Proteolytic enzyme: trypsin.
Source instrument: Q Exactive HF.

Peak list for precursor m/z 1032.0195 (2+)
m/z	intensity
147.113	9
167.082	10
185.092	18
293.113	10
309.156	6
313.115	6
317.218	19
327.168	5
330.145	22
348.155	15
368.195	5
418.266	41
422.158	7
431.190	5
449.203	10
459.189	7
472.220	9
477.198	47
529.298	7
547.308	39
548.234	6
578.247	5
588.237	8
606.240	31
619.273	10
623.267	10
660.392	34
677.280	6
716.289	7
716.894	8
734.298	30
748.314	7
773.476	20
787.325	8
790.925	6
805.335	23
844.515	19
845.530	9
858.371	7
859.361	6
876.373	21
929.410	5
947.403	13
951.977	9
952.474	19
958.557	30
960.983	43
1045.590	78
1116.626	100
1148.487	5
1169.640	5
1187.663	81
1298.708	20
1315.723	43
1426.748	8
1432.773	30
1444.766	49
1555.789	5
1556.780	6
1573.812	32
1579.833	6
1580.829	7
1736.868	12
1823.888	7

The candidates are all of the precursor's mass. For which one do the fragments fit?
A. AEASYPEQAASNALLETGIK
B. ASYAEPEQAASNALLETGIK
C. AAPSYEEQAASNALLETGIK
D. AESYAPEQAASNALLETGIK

The peptide is AAPSYEEQAASNALLETGIK (C). Counting the matched b and y ions gives 17 for A, 17 for B, 22 for C and 17 for D.

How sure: 0.99
Interpreted peaks: 147.113 [y1 +K]; 317.218 [y3 +GI]; 418.266 [y4 +T]; 547.308 [y5 +E]; 660.392 [y6 +L]; 773.476 [y7 +L]; 844.515 [y8 +A]; 958.557 [y9 +N]; 1045.590 [y10 +S]; 1116.626 [y11 +A]; 1187.663 [y12 +A]; 1315.723 [y13 +Q]; 1444.766 [y14 +E]; 1573.812 [y15 +E]; 1736.868 [y16 +Y]; 1823.888 [y17 +S]; 960.983 [y18^2 +P]; 327.168 [b4]; 619.273 [b6 +YE]; 748.314 [b7 +E]; 876.373 [b8 +Q]; 947.403 [b9 +A]; 529.298 [y5-H2O]; 1426.748 [y14-H2O]; 1555.789 [y15-H2O]; 1556.780 [y15-NH3]; 951.977 [y18-H2O^2]; 952.474 [y18-NH3^2]; 309.156 [b4-H2O]; 472.220 [b5-H2O]; 858.371 [b8-H2O]; 167.082 [int PS-H2O]; 185.092 [int PS]; 293.113 [int YE]; 330.145 [int PSY-H2O]; 348.155 [int PSY]; 422.158 [int YEE]; 477.198 [int PSYE]; 606.240 [int PSYEE]; 734.298 [int PSYEEQ]